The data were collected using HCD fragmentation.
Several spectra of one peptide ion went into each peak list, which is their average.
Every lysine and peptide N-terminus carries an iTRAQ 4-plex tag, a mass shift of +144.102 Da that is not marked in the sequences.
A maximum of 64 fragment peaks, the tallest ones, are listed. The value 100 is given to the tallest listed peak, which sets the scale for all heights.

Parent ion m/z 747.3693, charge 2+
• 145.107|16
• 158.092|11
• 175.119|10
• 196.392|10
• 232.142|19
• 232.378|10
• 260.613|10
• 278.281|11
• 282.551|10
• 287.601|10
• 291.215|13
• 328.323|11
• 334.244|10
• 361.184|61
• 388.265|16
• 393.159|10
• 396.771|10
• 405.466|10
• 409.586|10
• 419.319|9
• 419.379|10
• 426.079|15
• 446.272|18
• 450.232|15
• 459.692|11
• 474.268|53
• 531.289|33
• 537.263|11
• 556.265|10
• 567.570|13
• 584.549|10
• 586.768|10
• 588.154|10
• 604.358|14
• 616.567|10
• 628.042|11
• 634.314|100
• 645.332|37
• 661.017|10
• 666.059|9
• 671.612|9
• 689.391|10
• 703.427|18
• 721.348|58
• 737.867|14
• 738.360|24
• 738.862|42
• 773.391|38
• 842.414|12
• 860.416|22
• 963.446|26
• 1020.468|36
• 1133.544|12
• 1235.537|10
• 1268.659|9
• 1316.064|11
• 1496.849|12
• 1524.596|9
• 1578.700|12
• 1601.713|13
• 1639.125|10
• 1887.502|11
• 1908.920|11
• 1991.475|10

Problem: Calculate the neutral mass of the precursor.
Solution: Result 1492.724 Da; calc: (m/z − 1.00728) × 2.

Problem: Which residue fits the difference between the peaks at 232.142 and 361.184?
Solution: The separation is 129.042, consistent with glutamate (E) at residue mass 129.043.

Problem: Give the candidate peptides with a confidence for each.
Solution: {"SELGNQSPSTSSR": "99%"}

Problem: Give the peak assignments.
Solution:
y(6)	634.314
b(2)	361.184
y(7)	721.348
b(3)	474.268
precursor-17^2+	738.862
b(6)	773.391
b(5)	645.332
y(10)	1020.468
b(4)	531.289
y(9)	963.446
precursor-18^2+	738.360
b(7)	860.416
b(1)	232.142
a(3)	446.272
intact tag	145.107
y(4)	450.232
b(7)-18	842.414
y(11)	1133.544
y(5)	537.263
y(1)-17	158.092
y(1)	175.119

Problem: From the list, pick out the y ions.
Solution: y1, y4, y5, y6, y7, y9, y10 and y11.